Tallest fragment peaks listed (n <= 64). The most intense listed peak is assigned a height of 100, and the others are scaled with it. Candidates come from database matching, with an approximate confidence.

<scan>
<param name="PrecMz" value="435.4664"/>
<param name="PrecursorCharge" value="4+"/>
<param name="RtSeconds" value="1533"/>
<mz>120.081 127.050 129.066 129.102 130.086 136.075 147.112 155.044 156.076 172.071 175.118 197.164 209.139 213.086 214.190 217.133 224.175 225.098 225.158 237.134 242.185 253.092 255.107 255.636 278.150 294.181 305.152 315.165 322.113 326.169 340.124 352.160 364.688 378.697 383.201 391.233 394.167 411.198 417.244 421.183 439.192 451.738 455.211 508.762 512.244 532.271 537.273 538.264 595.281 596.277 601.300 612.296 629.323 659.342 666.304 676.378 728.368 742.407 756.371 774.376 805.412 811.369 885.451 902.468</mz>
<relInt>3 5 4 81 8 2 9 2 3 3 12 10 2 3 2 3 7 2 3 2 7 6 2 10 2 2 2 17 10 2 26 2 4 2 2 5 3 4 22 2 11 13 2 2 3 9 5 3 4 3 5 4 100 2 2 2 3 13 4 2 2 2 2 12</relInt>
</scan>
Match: SDHVVGAGNPEREPFK
Probability: 0.99
PTMs: none | Formula: C75H115N23O25 | Theoretical neutral mass: 1737.8434 Da | Precursor mass error: -4.0 ppm | Bonds covered: 12 of 15 | Protein: Doublesex- and mab-3-related transcription factor B1 (Dmrtb1, A2A9I7) | Location: 202-217 | Protein's organism: Mus musculus | Residues the ladder does not order: S1-H3, R12-E13
Ions assigned:
mz,ion
129.102,y1-H2O
340.124,b3
451.738,y7++
902.468,y7
439.192,b4
322.113,b3-H2O
147.112,y1
130.086,y1-NH3
391.233,y3
601.300,y11++
537.273,y9++
756.371,internal PEREPF
411.198,a4
595.281,b6
512.244,internal PERE
538.264,b5
120.081,imm F
294.181,y2
352.160,internal DHV
676.378,y5
805.412,y6
508.762,y8++
383.201,internal PER
421.183,b4-H2O
659.342,y5-NH3
885.451,y7-NH3
666.304,b13-NH3++
Likely co-fragmented peptide: KLPDLER (2+), giving y1 175.118, b2 242.185, y3 417.244, y4 532.271, y5 629.323, y6 742.407

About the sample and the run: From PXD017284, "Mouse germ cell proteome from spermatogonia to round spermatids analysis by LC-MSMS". The sample was taken from Mus musculus. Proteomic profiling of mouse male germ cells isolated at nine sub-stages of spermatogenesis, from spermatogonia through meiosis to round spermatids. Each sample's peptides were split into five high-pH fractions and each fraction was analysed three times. Sample conditions: material: male germ cells; fraction: fraction 1. Protease: trypsin. Instrument: Q Exactive HF, HCD.